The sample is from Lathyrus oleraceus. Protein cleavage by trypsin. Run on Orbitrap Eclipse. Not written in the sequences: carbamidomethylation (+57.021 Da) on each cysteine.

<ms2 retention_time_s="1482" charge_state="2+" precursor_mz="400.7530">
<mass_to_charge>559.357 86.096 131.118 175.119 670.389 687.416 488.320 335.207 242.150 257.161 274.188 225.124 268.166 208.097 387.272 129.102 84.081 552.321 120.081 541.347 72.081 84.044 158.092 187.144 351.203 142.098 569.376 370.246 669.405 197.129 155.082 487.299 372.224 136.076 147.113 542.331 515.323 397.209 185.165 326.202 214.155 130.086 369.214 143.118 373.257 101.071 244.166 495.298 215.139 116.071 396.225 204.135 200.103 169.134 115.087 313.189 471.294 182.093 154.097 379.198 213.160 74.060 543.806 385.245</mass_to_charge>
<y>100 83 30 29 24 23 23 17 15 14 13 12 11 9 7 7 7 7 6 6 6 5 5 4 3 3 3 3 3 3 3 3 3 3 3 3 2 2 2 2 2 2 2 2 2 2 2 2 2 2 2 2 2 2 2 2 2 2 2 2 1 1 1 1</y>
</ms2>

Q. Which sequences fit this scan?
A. LQATIVR
Conf.: 99%

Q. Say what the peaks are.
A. 559.357 y5, 86.096 Imm-L/I, 175.119 y1, 670.389 y6-17, 687.416 y6, 488.320 y4, 335.207 y6-18(2+), 242.150 b2, 257.161 y2-17, 274.188 y2, 225.124 b2-17, 387.272 y3, 541.347 y5-18, 72.081 Imm-V, 84.044 Imm-Q-17, 158.092 y1-17, 187.144 TI-28 internal, 370.246 y3-17, 669.405 y6-18, 197.129 TI-18 internal, 542.331 y5-17, 397.209 b4-17, 185.165 IV-28 internal, 214.155 a2, 101.071 Imm-Q, 215.139 TI internal, 396.225 b4-18, 200.103 QA internal, 313.189 b3, 471.294 y4-17, 213.160 IV internal, 74.060 Imm-T, 385.245 ATIV internal

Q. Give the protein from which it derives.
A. Translocation and assembly module TamB C-terminal domain-containing protein (KIW84_060839, A0A9D4W2I9, Pisum sativum), residues 2129 to 2135.